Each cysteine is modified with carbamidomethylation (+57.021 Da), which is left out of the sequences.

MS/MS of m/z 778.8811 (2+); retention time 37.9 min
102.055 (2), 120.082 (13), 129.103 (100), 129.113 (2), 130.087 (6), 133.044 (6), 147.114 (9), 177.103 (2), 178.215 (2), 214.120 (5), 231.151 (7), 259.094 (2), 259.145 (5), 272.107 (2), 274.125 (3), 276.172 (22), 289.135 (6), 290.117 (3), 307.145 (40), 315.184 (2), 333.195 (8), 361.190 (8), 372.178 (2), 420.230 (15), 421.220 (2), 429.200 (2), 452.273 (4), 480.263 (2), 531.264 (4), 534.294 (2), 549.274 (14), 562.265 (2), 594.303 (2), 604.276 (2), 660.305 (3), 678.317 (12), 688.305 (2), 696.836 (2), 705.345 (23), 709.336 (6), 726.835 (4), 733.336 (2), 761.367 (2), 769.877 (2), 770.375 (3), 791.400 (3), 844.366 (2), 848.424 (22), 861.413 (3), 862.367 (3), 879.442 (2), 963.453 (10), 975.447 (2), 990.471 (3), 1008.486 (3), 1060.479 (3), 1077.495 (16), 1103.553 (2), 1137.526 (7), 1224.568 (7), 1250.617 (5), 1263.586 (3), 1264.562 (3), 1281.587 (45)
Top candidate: FKGFNDGLEELCK
Conf.: 0.99
PTMs: only the fixed ones
Formula: C69H105N17O22S
Precursor error: +8.7 ppm
Explained intensity: 88%
Observed mass: 1555.748 Da
Peak assignments:
imm(E) 102.055
imm(F) 120.082
y1-H2O 129.103
y1-NH3 130.087
imm(C(cam)) 133.044
y1 147.114
EE internal 259.094
b2-NH3 259.145
LC internal 274.125
b2 276.172
y2-H2O 289.135
y2-NH3 290.117
y2 307.145
b3-H2O 315.184
b3 333.195
LEE internal 372.178
y3 420.230
GLEE internal 429.200
a4 452.273
b4 480.263
y4-H2O 531.264
y4 549.274
b5 594.303
y10-NH3^2 604.276
y5-H2O 660.305
y5 678.317
y12^2 705.345
b6 709.336
prec-H2O^2 769.877
prec-H2O^2+i 770.375
y6 791.400
y7 848.424
b8 879.442
y8 963.453
b9-H2O 990.471
b9 1008.486
y9 1077.495
b10 1137.526
y10 1224.568
b11 1250.617
y11-H2O 1263.586
y11-NH3 1264.562
y11 1281.587

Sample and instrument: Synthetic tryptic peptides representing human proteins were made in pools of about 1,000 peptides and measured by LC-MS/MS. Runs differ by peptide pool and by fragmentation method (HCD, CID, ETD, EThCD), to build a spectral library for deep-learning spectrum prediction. Recorded for this sample: run type: standard; material: synthetic tryptic peptide pool. The spectra come from Orbitrap Fusion ETD, and fragmentation was by HCD. No biological sample was used; the peptides were synthesised.